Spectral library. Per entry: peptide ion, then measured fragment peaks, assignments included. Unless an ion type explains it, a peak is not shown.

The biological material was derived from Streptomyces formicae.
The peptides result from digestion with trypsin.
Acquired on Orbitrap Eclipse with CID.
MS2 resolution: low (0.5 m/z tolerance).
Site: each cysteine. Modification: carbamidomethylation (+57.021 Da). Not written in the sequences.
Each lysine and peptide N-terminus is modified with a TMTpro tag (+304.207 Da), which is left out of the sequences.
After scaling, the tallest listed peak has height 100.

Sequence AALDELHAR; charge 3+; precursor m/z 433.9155
175.07 8 y(1)
192.08 20 y(3)²⁺
229.11 7 y(2)-NH3
246.10 32 y(2)
248.58 26 y(4)²⁺
313.16 23 y(5)²⁺
338.15 9 b(4)²⁺
371.12 32 y(6)²⁺
376.18 14 b(1)
383.19 100 y(3)
384.18 30 y(3) iso1
402.78 4 b(5)²⁺
427.16 5 y(7)²⁺
428.22 46 precursor-H2O³⁺
447.35 70 b(2)
448.21 11 b(2) iso1
496.30 33 y(4)
527.82 17 b(7)²⁺
560.33 54 b(3)
561.32 18 b(3) iso1
563.68 12 b(8)²⁺
625.34 19 y(5)
675.38 55 b(4)
676.35 26 b(4) iso1
740.36 23 y(6)
804.45 47 b(5)
805.51 28 b(5) iso1
917.48 9 b(6)
Estimated confidence: very high

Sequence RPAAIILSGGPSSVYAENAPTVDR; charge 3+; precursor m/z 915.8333
520.35 11 b(7)²⁺
587.33 43 y(5)
588.24 15 y(5) iso1
620.97 31 b(10)²⁺
658.36 17 y(6)
712.96 15 b(12)²⁺
747.41 22 b(13)-H2O²⁺
756.41 24 b(13)²⁺
772.47 23 y(7)
796.97 36 b(14)-H2O²⁺
806.01 37 b(14)²⁺
887.95 48 b(15)²⁺
901.47 30 y(8)
902.49 18 y(8) iso1
926.59 11 b(6)
972.48 41 y(9)
973.48 30 y(9) iso1
987.48 15 b(17)²⁺
1039.69 13 b(7)
1040.64 10 b(7) iso1
1045.04 28 b(18)²⁺
1080.54 62 b(19)²⁺
1126.69 11 b(8)
1135.55 100 y(10)
1136.53 72 y(10) iso1
1183.72 15 b(9)
1184.67 9 b(9) iso1
1234.60 20 y(11)
1235.61 17 y(11) iso1
1240.78 27 b(10)
1286.69 30 b(23)²⁺
1505.67 10 y(14)
1506.74 11 y(14) iso1
Estimated confidence: very high

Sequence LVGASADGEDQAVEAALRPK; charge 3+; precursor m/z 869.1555
418.30 17 b(1)
451.37 10 y(1)
517.43 18 b(2)
548.56 100 y(2)
645.39 11 b(4)
693.92 15 y(10)²⁺
709.82 10 b(12)²⁺
751.34 7 y(11)²⁺
844.91 36 y(13)²⁺
888.54 7 y(5)
918.50 23 b(7)
919.54 11 b(7) iso1
959.60 8 y(6)
981.44 10 y(16)²⁺
1029.97 27 b(18)²⁺
1045.38 54 y(18)²⁺
1069.02 32 b(19)-H2O²⁺
1095.02 33 y(19)²⁺
1187.58 8 y(8)
1219.55 9 b(10)
Estimated confidence: very high

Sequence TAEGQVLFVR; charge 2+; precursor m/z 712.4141
406.23 39 b(1)
606.28 55 b(3)
663.32 21 b(4)
703.35 69 precursor-H2O²⁺
791.42 39 b(5)
818.42 71 y(7)
890.52 100 b(6)
947.49 28 y(8)
1003.57 55 b(7)
1018.60 59 y(9)
1019.61 16 y(9) iso1
1150.58 31 b(8)
1249.63 41 b(9)
Estimated confidence: very high

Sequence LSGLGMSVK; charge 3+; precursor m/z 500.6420
275.72 2 y(2)²⁺
319.21 6 y(3)²⁺
366.65 3 b(5)²⁺
375.82 2 y(4)-H2O²⁺
384.83 3 y(4)²⁺
404.29 2 y(5)-H2O²⁺
413.20 2 y(5)²⁺
432.25 15 b(6)²⁺
451.31 100 y(1)
452.20 15 y(1) iso1
466.72 20 b(7)-H2O²⁺
475.78 30 b(7)²⁺
494.64 12 precursor-H2O³⁺
516.28 87 b(8)-H2O²⁺
525.32 32 b(8)²⁺
550.41 16 y(2)
551.33 4 y(2) iso1
637.45 10 y(3)
638.47 2 y(3) iso1
675.41 4 b(4)
732.47 15 b(5)
733.49 3 b(5) iso1
863.56 4 b(6)
932.51 9 b(7)-H2O
933.50 2 b(7)-H2O iso1
950.50 2 b(7)
Estimated confidence: very high

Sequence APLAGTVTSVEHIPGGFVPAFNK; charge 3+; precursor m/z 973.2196
376.22 3 b(1)
451.28 4 y(1)
565.35 4 y(2)
712.46 3 y(3)
734.35 44 b(12)²⁺
790.96 67 b(13)²⁺
794.47 2 y(12)²⁺
880.52 26 y(5)
881.58 6 y(5) iso1
914.51 2 b(7)
1019.56 13 b(18)²⁺
1201.74 3 b(10)
1271.64 6 y(22)²⁺
1320.73 2 y(10)-NH3
1330.78 16 b(11)
1331.74 7 b(11) iso1
1337.82 100 y(10)
1338.82 42 y(10) iso1
1450.81 4 y(11)
1467.79 2 b(12)
1580.85 5 b(13)
1581.80 2 b(13) iso1
Estimated confidence: very high